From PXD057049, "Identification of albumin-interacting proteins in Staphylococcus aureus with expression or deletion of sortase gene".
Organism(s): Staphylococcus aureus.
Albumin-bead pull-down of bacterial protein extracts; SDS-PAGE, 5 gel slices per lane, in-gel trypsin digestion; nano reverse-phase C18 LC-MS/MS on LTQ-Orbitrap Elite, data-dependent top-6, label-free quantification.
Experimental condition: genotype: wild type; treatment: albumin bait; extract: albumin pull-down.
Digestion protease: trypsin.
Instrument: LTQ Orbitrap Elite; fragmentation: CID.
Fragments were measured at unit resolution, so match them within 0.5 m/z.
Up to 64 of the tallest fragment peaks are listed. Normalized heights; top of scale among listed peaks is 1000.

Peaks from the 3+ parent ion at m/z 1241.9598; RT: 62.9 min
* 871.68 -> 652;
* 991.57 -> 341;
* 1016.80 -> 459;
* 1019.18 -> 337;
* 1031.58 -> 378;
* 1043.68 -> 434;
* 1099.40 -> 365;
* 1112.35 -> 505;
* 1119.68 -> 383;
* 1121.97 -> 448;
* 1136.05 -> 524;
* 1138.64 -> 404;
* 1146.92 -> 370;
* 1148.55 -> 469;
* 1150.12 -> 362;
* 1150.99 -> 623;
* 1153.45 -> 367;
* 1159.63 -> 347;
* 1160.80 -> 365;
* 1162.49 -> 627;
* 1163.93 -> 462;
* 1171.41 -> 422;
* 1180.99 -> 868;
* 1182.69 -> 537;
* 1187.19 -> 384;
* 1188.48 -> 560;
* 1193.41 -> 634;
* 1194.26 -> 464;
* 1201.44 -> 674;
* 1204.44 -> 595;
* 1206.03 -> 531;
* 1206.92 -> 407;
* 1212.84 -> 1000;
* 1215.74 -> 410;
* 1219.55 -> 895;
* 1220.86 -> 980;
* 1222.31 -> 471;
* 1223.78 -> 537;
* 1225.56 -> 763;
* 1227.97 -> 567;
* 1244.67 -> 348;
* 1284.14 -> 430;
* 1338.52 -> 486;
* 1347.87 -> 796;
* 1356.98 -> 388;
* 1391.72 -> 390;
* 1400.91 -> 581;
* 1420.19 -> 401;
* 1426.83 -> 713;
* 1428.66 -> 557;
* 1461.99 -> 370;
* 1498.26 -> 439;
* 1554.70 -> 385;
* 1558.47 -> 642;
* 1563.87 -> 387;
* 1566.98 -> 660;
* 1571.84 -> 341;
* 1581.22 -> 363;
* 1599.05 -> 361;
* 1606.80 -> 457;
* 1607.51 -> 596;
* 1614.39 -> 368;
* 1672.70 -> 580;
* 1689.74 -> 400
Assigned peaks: y8 1031.58, y9 +Q 1159.63, y12 +YLQ 1563.87, y18(2+) 1112.35, b18(2+) 1016.80, b24(2+) 1426.83
Suggested sequence: FKDLGEEHFKGLVLIAFSQYLQQC[Carbamidomethyl]PFDEHVK via the M+1 peak
Assignment confidence: very weak, 35%
Close rivals: something else (moderate, 65%)